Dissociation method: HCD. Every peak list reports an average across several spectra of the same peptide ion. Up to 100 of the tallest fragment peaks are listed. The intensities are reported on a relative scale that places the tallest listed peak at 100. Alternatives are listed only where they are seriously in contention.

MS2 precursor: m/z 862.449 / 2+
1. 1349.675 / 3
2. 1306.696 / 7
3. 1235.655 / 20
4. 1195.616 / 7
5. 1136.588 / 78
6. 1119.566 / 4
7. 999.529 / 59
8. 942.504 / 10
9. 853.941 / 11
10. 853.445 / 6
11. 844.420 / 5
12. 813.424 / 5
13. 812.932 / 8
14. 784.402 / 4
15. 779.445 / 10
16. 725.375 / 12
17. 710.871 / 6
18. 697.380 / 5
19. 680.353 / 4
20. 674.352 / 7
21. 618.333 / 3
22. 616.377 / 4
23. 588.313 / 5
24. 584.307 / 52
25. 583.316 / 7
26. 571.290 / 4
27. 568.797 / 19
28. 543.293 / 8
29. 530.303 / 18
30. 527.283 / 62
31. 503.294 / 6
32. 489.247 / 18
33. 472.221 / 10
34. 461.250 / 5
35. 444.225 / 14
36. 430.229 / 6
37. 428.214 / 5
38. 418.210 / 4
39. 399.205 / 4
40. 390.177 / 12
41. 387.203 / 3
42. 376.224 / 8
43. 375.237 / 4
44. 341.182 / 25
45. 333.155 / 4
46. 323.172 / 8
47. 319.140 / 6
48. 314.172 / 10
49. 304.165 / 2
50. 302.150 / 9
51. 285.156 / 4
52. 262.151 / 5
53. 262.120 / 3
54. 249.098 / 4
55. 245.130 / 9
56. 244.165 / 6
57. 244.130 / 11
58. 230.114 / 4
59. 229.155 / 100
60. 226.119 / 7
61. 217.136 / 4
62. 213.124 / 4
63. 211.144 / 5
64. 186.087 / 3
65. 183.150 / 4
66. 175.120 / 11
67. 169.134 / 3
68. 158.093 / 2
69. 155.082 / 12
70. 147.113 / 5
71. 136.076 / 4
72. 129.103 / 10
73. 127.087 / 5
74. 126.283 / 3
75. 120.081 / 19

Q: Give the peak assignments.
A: immonium F (120.08), a2 (129.10), immonium Y (136.08), y1-NH3 (158.09), y1 (175.12), NA internal (186.09), FN internal (262.12), y2 (262.15), NAV internal (285.16), b3 (304.17), GFN internal (319.14), FNA internal (333.16), y3 (375.24), GFNA internal (390.18), b4 (418.21), a5 (461.25), b5-NH3 (472.22), b5 (489.25), y4 (503.29), y9(2+) (568.80), b6-NH3 (571.29), b6 (588.31), y5 (616.38), y10(2+) (618.33), a7 (697.38), y12(2+) (710.87), b7 (725.38), y6 (779.45), y13(2+) (784.40), p-H2O(2+) (853.45), p-NH3(2+) (853.94), y7 (942.50), y8 (999.53), y9-NH3 (1119.57), y9 (1136.59), y10 (1235.66), y11 (1306.70), b12 (1349.68)

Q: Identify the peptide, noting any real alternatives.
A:
* VGFNAVHGYYIQISR (confidence 0.99)

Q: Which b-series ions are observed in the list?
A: b3, b4, b5, b6, b7 and b12.

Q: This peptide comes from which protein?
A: DNA mismatch repair protein MutS (mutS, P23909), residues 465 to 479.